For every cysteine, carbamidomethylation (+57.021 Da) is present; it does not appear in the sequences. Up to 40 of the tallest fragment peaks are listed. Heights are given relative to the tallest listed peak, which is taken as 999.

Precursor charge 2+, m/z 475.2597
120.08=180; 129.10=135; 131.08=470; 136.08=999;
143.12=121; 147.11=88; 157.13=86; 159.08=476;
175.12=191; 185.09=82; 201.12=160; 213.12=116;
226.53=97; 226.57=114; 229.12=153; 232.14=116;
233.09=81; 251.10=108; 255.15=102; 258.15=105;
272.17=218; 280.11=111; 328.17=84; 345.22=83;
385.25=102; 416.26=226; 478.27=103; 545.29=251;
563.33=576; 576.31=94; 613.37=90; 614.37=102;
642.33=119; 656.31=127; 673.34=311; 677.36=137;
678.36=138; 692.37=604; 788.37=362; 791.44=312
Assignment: SAVEFALGR
Confidence: firm, 99%
Molecular formula: C42H68N12O13; Bond coverage: 7 of 8; Protein: TldD/PmbA family protein (CBS1_07070, A0ABX5QSS2); Position in protein: 182-190; Taxon: Fervidobacterium changbaicum
Marked peaks:
  175.12 y1+ +R
  232.14 y2+ +G
  345.22 y3+ +L
  416.26 y4+ +A
  563.33 y5+ +F
  692.37 y6+ +E
  791.44 y7+ +V
  159.08 b2+ +SA
  258.15 b3+ +V
  131.08 a2+
  201.12 int. VE-CO
  229.12 int. VE
  120.08 imm F

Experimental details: Material from Fervidobacterium changbaicum was analysed. Conditions of this sample: strain: CBS-1; genome: CP026721. Proteolytic enzyme: trypsin. The spectra were recorded on Orbitrap Exploris 480.